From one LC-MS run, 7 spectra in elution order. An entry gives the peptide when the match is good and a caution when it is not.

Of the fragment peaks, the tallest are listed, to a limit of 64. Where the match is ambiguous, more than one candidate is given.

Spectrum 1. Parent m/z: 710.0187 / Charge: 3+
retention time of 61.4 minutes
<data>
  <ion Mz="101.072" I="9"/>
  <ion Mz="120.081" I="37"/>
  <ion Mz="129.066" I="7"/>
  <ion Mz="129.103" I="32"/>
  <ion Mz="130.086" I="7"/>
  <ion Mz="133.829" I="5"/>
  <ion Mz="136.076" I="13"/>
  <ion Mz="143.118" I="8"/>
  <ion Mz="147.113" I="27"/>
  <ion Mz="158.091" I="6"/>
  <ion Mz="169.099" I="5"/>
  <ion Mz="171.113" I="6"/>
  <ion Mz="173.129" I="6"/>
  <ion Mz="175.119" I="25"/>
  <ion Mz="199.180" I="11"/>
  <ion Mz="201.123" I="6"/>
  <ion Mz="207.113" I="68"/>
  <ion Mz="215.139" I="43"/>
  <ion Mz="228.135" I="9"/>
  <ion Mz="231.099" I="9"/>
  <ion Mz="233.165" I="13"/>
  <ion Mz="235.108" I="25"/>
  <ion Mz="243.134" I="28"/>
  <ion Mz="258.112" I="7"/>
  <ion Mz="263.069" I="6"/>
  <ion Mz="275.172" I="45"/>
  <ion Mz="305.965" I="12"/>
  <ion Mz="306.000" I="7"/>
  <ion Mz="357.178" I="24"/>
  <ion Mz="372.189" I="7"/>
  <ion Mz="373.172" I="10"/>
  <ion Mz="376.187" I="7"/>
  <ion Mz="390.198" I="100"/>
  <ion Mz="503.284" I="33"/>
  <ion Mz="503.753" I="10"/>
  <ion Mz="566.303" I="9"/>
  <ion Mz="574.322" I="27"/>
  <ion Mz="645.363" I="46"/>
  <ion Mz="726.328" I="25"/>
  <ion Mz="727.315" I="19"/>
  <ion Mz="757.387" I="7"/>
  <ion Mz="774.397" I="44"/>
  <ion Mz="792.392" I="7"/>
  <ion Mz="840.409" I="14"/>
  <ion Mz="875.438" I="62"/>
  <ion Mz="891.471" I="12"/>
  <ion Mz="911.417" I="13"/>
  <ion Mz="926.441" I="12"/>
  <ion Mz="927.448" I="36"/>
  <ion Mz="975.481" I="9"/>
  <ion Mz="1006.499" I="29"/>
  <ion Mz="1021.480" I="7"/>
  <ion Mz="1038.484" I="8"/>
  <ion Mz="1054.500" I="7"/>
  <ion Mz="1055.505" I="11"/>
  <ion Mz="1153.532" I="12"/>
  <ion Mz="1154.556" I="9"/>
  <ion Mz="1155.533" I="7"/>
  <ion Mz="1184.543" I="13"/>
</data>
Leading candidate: IENINHAVDM[+15.9949]VTEAAIN[+0.9840]GAK at M+1 (85%)
Chemical formula: C89H147N25O33S
Calculated mass: 2126.0314 Da
Identified fragments: 147.113 [y1], 275.172 [y3], 390.198 [y4], 503.284 [y5], 574.322 [y6], 645.363 [y7], 774.397 [y8], 243.134 [b2], 357.178 [b3], 891.471 [b8], 1006.499 [b9], 503.753 [b9++], 1153.532 [b10], 129.103 [y1-H2O], 130.086 [y1-NH3], 201.123 [y2-NH3], 372.189 [y4-H2O], 373.172 [y4-NH3], 215.139 [a2], 101.072 [int GA-CO], 129.066 [int GA], 143.118 [int AV-CO], 171.113 [int AV], 228.135 [int NI], 231.099 [int TE], 263.069 [int DM[+15.9949]]

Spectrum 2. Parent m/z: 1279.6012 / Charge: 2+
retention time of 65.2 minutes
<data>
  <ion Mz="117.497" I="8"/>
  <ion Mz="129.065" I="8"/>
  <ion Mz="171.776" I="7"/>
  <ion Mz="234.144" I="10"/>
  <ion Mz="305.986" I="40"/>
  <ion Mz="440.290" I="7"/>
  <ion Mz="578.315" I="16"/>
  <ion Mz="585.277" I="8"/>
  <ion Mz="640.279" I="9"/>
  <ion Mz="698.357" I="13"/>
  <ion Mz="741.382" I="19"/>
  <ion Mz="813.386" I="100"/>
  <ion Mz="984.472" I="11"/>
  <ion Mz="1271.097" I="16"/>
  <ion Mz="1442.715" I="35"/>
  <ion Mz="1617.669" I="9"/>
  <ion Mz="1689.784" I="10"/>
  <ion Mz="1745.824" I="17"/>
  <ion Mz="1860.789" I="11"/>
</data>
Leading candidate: RENANIN[+0.9840]GNTAMGTMLQYGSTVSK (90%)
Chemical formula: C104H172N32O39S2
Calculated mass: 2557.1901 Da
Identified fragments: 234.144 [y2], 578.315 [y6], 741.382 [y7], 1745.824 [y17], 585.277 [b5], 698.357 [b6], 813.386 [b7], 1689.784 [b16], 1271.097 [precursor-NH3++]

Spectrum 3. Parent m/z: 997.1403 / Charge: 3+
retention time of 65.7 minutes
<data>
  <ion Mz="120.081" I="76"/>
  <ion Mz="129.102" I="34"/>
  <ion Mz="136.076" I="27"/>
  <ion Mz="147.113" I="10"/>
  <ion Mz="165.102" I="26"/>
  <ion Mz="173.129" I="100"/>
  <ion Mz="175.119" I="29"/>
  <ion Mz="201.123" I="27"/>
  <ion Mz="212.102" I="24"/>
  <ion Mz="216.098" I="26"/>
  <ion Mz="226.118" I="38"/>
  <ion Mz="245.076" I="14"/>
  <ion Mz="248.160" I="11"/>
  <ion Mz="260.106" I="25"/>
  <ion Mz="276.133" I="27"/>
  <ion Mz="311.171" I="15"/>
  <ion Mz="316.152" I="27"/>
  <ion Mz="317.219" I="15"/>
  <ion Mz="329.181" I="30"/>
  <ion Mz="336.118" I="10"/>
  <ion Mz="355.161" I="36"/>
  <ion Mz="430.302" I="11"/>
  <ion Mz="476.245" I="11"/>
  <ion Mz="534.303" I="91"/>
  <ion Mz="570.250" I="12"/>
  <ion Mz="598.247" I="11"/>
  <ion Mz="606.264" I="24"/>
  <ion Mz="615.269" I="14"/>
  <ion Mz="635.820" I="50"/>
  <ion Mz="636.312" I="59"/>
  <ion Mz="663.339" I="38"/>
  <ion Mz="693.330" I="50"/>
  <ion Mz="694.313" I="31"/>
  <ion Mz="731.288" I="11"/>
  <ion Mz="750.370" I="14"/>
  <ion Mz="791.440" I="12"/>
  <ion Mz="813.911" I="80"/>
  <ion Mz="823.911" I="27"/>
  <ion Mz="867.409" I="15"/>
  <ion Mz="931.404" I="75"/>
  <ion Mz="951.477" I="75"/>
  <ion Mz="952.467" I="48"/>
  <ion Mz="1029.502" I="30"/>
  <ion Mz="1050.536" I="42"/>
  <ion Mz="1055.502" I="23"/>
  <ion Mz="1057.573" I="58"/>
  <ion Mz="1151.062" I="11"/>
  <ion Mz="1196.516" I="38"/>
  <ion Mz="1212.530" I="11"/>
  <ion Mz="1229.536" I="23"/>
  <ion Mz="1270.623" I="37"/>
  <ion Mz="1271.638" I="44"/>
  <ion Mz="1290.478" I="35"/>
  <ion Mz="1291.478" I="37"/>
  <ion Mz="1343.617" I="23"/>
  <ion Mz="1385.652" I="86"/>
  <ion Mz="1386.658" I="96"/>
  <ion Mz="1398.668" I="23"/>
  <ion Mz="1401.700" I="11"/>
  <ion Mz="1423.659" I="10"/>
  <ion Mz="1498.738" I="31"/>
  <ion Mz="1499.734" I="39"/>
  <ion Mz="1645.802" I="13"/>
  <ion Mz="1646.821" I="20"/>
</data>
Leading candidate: SIDEENKDPN[+0.9840]SIFLDGYVC[+57.0215]KEPVYR at M+1 (55%); SIDEENKDPNSIFLDGYVC[+57.0215]KEPVYR at M+2 (35%)
Identified fragments for the leading candidate: 175.119 [y1], 534.303 [y4], 663.339 [y5], 791.440 [y6], 951.477 [y7], 476.245 [y7++], 1050.536 [y8], 1270.623 [y10], 635.820 [y10++], 1385.652 [y11], 693.330 [y11++], 1498.738 [y12], 1645.802 [y13], 1029.502 [y17++], 1151.062 [y19++], 201.123 [b2], 316.152 [b3], 931.404 [b8], 173.129 [a2], 245.076 [int DE], 260.106 [int VC[+57.0215]], 336.118 [int DGY], 120.081 [immonium F], 136.076 [immonium Y], 1271.638 [y10 isotope], 1386.658 [y11 isotope], 1499.734 [y12 isotope]

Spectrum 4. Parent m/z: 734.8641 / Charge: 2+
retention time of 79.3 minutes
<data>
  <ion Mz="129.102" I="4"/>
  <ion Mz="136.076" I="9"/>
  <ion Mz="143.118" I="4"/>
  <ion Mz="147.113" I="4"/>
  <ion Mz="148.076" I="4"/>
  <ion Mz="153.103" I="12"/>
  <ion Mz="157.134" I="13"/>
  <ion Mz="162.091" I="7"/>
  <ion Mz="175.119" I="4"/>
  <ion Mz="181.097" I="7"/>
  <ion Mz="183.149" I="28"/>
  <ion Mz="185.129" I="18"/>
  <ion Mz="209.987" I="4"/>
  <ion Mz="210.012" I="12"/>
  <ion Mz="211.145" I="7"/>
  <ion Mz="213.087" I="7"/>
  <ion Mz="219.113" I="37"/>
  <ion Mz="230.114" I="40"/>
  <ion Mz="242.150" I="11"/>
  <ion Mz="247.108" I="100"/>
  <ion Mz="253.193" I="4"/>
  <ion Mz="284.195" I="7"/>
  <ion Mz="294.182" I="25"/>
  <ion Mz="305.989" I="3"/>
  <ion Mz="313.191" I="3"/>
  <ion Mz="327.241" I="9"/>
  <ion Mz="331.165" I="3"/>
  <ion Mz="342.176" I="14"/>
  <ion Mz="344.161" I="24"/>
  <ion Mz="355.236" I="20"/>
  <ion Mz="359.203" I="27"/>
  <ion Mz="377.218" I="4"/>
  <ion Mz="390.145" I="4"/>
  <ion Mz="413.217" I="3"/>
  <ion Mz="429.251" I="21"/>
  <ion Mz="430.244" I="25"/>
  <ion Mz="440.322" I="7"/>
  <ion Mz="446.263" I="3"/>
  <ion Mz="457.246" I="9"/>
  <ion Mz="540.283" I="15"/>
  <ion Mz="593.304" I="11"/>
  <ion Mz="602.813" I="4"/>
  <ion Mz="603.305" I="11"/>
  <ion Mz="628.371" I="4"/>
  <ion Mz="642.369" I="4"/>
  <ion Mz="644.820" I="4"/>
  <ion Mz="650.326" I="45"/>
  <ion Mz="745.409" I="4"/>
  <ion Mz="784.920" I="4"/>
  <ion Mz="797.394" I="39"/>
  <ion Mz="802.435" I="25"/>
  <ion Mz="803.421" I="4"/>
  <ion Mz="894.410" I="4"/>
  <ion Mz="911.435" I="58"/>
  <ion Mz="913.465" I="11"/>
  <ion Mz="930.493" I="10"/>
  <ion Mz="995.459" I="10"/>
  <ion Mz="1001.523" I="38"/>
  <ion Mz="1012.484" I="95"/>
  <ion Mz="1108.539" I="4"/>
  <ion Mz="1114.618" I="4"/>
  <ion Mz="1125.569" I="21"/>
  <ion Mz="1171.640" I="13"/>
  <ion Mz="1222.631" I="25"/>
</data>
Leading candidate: [+26.0157]-YGPLTNFGYAPSR (90%)
Calculated mass: 1467.7147 Da
Identified fragments: 175.119 [y1], 359.203 [y3], 430.244 [y4], 593.304 [y5], 650.326 [y6], 797.394 [y7], 911.435 [y8], 1012.484 [y9], 1125.569 [y10], 1222.631 [y11], 247.108 [b2], 344.161 [b3], 457.246 [b4], 342.176 [y3-NH3], 413.217 [y4-NH3], 894.410 [y8-NH3], 995.459 [y9-NH3], 1108.539 [y10-NH3], 602.813 [y11-H2O++], 603.305 [y11-NH3++], 540.283 [b5-H2O], 162.091 [a1], 219.113 [a2], 429.251 [a4], 183.149 [int PL-CO], 211.145 [int PL], 136.076 [immonium Y]

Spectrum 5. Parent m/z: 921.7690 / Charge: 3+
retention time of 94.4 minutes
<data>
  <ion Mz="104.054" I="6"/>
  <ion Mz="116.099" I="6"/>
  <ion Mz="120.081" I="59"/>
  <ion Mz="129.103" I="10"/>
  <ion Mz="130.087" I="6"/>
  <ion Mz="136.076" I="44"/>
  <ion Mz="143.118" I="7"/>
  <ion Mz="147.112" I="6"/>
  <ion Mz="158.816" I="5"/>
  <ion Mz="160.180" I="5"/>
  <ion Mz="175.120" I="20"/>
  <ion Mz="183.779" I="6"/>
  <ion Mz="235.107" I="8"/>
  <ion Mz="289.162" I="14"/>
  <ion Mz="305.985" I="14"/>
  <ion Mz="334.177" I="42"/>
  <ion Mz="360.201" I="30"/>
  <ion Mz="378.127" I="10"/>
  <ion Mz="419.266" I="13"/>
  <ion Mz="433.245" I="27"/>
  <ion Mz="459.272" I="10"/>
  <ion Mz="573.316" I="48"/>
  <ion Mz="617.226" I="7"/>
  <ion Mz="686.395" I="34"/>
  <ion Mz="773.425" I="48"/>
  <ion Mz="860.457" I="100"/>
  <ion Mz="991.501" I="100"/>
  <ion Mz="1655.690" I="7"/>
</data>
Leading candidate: IGYIVANGQM[+15.9949]DDFDDVMSSLNVANR at M+3 (70%); IGYIVAN[+0.9840]GQM[+15.9949]DDFDDVMSSLNVANR at M+2 (15%)
Identified fragments for the leading candidate: 175.120 [y1], 289.162 [y2], 360.201 [y3], 459.272 [y4], 573.316 [y5], 686.395 [y6], 773.425 [y7], 860.457 [y8], 991.501 [y9], 334.177 [b3], 143.118 [a2], 433.245 [int GYIV], 104.054 [immonium M], 120.081 [immonium F], 136.076 [immonium Y]

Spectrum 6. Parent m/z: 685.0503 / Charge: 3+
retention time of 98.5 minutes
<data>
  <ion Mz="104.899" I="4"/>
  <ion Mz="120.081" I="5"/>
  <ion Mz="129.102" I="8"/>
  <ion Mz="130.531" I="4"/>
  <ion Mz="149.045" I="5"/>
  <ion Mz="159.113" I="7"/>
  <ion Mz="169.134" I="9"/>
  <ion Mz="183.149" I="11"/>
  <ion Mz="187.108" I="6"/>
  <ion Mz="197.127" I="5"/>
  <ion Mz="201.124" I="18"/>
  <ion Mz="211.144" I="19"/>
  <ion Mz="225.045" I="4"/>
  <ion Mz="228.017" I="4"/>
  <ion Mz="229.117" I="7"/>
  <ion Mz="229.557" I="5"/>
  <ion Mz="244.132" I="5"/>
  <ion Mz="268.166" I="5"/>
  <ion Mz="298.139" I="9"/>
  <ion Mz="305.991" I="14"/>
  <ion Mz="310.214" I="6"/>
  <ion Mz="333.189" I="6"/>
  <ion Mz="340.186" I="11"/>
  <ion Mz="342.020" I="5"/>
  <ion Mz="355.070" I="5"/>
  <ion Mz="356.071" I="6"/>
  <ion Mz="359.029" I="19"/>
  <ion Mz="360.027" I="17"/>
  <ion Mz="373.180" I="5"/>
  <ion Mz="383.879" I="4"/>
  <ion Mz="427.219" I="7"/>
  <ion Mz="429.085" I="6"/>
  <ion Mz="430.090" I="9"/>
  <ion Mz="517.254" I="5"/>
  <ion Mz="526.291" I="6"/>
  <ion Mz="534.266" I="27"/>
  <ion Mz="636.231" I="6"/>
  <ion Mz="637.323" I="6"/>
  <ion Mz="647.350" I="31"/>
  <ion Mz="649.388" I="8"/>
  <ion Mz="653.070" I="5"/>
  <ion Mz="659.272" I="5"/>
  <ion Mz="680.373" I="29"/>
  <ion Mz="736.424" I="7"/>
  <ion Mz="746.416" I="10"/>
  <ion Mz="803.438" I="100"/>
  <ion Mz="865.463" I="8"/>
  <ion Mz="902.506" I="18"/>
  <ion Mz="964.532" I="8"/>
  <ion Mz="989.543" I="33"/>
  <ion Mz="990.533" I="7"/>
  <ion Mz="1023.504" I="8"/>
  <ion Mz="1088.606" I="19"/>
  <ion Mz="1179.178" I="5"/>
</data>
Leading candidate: EVSPLEPLVVSVGVLNSGTR at M+1 (99%)
Chemical formula: C90H154N24O30
Calculated mass: 2051.1263 Da
Identified fragments: 333.189 [y3], 534.266 [y5], 647.350 [y6], 746.416 [y7], 803.438 [y8], 902.506 [y9], 989.543 [y10], 1088.606 [y11], 229.117 [b2], 526.291 [b5], 865.463 [b8], 964.532 [b9], 298.139 [b3-H2O], 637.323 [b6-H2O], 201.124 [a2], 159.113 [int VS-CO], 183.149 [int PL-CO], 187.108 [int VS], 211.144 [int PL], 244.132 [int SVG], 310.214 [int PLV], 340.186 [int PLE], 427.219 [int SPLE], 649.388 [int PLEPLV]

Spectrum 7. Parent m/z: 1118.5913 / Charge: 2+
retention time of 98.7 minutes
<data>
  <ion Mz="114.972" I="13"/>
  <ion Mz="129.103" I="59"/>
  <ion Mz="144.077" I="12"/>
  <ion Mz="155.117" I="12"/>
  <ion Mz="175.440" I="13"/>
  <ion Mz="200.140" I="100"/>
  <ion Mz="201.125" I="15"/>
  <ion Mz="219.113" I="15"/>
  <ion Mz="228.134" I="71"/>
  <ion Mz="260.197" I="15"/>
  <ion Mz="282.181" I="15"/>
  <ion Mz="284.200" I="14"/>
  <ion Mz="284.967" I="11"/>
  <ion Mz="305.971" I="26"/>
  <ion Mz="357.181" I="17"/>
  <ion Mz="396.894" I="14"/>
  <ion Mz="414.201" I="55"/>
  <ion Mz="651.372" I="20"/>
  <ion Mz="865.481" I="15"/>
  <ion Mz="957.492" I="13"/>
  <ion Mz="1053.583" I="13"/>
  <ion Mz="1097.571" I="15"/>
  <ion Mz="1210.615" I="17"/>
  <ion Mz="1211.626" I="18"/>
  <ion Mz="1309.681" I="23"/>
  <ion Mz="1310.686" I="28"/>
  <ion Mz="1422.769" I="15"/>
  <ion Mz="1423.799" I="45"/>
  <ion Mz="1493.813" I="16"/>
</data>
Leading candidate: NIEGVQTALVNTMNVYDILK at M+1 (90%)
Chemical formula: C98H163N25O32S
Calculated mass: 2234.1617 Da
Identified fragments: 260.197 [y2], 651.372 [y5], 1210.615 [y10], 1309.681 [y11], 1422.769 [y12], 1493.813 [y13], 228.134 [b2], 357.181 [b3], 414.201 [b4], 129.103 [y1-H2O], 200.140 [a2], 284.200 [int ALV], 1211.626 [y10 isotope], 1310.686 [y11 isotope]

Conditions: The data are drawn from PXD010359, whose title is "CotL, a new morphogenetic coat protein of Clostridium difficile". The sample comes from Clostridioides difficile 630. The protease here was trypsin. Acquisition: HCD on Q Exactive HF.